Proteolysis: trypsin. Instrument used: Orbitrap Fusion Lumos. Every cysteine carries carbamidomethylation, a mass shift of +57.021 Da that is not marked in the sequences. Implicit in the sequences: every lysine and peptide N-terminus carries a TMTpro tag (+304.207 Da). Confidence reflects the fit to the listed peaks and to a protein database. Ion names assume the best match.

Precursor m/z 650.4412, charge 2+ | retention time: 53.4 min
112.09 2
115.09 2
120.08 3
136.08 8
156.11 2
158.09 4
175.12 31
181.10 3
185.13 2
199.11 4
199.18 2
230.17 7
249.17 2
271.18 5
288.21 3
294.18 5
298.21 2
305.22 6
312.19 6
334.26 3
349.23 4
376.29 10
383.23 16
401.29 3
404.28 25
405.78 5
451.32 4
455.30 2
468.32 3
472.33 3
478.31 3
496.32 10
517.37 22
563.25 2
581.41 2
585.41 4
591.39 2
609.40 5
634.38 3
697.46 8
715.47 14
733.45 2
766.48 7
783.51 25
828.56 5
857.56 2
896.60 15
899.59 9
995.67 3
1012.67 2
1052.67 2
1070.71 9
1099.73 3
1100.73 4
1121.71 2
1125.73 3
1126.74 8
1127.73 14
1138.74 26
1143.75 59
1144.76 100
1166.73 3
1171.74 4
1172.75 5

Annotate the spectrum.
* 112.09 = Imm-R-NH3
* 158.09 = y1-NH3
* 175.12 = y1
* 271.18 = y2-NH3
* 288.21 = y2
* 294.18 = int. IPT-H2O
* 298.21 = int. LAL
* 305.22 = tag ion
* 312.19 = int. IPT
* 376.29 = a1
* 383.23 = int. PTLA
* 401.29 = y3
* 404.28 = b1
* 455.30 = y4-NH3
* 472.33 = y4
* 496.32 = int. PTLAL
* 517.37 = b2
* 585.41 = y5
* 609.40 = int. PTLALL
* 697.46 = b4-H2O
* 715.47 = b4
* 766.48 = y7-NH3
* 783.51 = y7
* 828.56 = b5
* 896.60 = y8
* 899.59 = b6
* 1012.67 = b7

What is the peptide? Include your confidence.
VIPTLALLR, confident, 99%

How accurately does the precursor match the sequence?
Theory gives m/z 650.4378; the error is then +5.2 ppm.